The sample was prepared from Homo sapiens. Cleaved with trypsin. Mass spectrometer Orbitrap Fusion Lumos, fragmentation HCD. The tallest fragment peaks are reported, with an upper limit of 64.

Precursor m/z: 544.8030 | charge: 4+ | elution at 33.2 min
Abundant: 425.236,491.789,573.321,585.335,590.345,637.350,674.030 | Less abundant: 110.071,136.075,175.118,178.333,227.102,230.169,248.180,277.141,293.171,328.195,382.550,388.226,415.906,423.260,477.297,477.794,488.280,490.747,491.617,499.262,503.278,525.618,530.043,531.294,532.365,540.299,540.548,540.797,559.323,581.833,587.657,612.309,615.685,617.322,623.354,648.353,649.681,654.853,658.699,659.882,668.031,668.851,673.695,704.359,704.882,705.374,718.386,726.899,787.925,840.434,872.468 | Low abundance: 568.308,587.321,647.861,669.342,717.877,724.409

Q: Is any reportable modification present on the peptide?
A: Yes, list a TMT 6/10/11-plex tag on the N-terminus.

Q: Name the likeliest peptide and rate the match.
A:
1) (+229.16)-WSNSHRPELVRPALER - 99%

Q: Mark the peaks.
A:
y1 +R 175.118
y4 +ALE 488.280
y5 +P 585.335
y5++ 293.171
y8++ +LVR 477.297
y10++ +PE 590.345
y12+++ +HR 491.617
y15+++ +SNS 587.657
b2 +(+229.16)-WS 503.278
b3 +N 617.322
b4 +S 704.359
b6++ +HR 499.262
b8++ +PE 612.309
b9++ +L 668.851
b10++ +V 718.386
b11+++ +R 531.294
b13+++ +PA 587.321
b15+++ +LE 668.031
y5-NH3 568.308
y6-NH3 724.409
y10-NH3++ 581.833
y11-NH3++ 659.882
y15-NH3++ 872.468
b6-NH3++ 490.747
b11-NH3++ 787.925
prec-H2O++++ 540.299
prec-NH3++++ 540.548
int PE 227.102
H immonium 110.071
intact tag 230.169
prec-NH3++++ 13C 540.797

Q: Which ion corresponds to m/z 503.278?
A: It is b2 at m/z 503.278: the first 2 residues (WS), charge 1+.

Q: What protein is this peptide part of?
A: Aldo-keto reductase family 1 member C2 (AKR1C2, P52895), residues 86 to 101.

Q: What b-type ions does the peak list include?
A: b2, b3, b4, b6, b8, b9, b10, b11, b13 and b15.